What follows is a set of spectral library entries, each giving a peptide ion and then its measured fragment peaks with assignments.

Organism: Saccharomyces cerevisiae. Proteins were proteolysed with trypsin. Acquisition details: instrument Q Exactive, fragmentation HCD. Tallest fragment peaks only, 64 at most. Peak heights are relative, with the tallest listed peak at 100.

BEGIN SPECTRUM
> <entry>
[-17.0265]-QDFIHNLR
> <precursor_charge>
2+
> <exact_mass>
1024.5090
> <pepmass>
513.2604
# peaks
	72.082 (13.2)
	74.061 (3.4)
	84.045 (9.5) = a1
	84.081 (4.1)
	86.097 (100.0) = immonium L/I
	102.055 (10.1)
	110.072 (41.5) = immonium H
	120.081 (76.0) = immonium F
	120.966 (3.2)
	129.103 (6.3)
	130.086 (2.6)
	136.032 (2.1)
	136.076 (26.5)
	143.117 (8.9)
	147.112 (3.8)
	158.092 (3.9) = y1-NH3
	173.128 (2.6)
	175.119 (21.2) = y1
	197.128 (3.3)
	228.132 (2.4) = internal-NL
	233.165 (4.1)
	252.110 (6.5) = internal-HN
	263.103 (2.3) = internal-DF
	270.156 (43.0) = y4++
	288.202 (9.3) = y2
	326.696 (7.3) = y5++
	328.128 (2.3)
	365.193 (2.4) = internal-IHN
	402.245 (38.0) = y3
	459.223 (2.4)
	522.277 (3.7) = y4-NH3
	535.294 (2.9)
	539.304 (80.8) = y4
	624.278 (4.5) = b5
	652.387 (10.2) = y5
	738.324 (3.8) = b6
END SPECTRUM
Confidence: very strong